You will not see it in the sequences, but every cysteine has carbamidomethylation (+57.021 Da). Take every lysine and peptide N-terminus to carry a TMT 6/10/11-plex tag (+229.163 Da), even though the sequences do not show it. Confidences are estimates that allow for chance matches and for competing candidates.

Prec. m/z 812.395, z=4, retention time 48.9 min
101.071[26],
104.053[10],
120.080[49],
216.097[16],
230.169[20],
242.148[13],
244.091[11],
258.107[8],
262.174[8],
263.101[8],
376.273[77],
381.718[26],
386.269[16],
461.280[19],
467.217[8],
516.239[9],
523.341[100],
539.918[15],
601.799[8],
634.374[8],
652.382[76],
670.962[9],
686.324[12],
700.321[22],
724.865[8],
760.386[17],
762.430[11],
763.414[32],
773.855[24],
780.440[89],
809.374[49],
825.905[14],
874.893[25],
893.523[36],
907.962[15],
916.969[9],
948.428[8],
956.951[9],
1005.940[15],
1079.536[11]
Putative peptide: RPQRAT(+79.97)S(+79.97)NVFAMFDQSQIQEFK
ID confidence: 99%
Formula: C131[13C]8H220N36[15N]2O45P2S
Calculated monoisotopic mass: 3245.5500 Da
Matched intensity: 95%
Observed mass: 3245.551 Da
Peaks accounted for: 523.341 y2; 780.440 y4; 376.273 y1; 652.382 y3; 120.080 imm F; 809.374 b11 2+; 893.523 y5; 763.414 y4-NH3; 101.071 imm Q; 381.718 y4-H2O 2+; 874.893 b12 2+; 773.855 b10 2+; 700.321 b9 2+; 230.169 cleaved tag; 461.280 b6-H3PO4 2+; 760.386 b11-H3PO4 2+; 386.269 b1; 216.097 int QS; 539.918 b11 3+; 1005.940 b14 2+; 825.905 b12-H3PO4 2+; 242.148 int QI; 244.091 int DQ; 762.430 y4-H2O; 104.053 imm M; 516.239 b10 3+; 670.962 b14 3+; 956.951 b14-H3PO4 2+; 467.217 b9 3+; 258.107 int QE; 724.865 b10-H3PO4 2+; 634.374 y3-H2O; 263.101 int FD; 601.799 b8-H3PO4 2+; 948.428 b13 2+; 262.174 y2 2+

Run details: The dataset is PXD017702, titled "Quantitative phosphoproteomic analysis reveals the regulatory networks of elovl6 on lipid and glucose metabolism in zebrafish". organism=Danio rerio. Recorded for this sample: material: liver; extract: IMAC phosphopeptide enrichment; tmt mix: wild type and elovl6 knockout livers. For digestion, trypsin was used. Instrument: Q Exactive Plus; fragmentation: HCD.